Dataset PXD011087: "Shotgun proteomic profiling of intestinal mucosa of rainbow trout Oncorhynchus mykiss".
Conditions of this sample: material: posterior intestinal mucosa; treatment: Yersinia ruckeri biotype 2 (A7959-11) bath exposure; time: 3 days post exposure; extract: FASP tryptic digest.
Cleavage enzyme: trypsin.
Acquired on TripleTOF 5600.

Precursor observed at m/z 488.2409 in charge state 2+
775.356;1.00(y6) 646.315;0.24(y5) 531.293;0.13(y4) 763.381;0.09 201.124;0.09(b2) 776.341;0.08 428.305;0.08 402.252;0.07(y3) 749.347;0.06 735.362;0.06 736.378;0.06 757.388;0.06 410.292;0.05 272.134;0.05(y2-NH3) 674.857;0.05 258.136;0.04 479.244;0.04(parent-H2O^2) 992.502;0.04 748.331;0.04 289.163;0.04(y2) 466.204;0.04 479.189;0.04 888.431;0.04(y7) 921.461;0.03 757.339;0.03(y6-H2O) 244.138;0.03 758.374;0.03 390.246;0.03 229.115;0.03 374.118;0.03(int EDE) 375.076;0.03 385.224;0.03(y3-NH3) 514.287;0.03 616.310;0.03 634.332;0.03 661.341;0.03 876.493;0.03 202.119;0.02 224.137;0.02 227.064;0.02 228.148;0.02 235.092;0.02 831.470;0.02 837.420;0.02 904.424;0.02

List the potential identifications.
1. SIEDEINR: 0.98

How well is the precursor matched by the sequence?
m/z calculated: 488.2407. Resulting error: +0.4 ppm.

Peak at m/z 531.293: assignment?
The peak at m/z 531.293 is y4: the last 4 residues (EINR), charge 1+.

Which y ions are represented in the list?
y2, y3, y4, y5, y6 and y7.

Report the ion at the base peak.
The signal at m/z 775.356 corresponds to y6, namely the last 6 residues (EDEINR), charge 1+.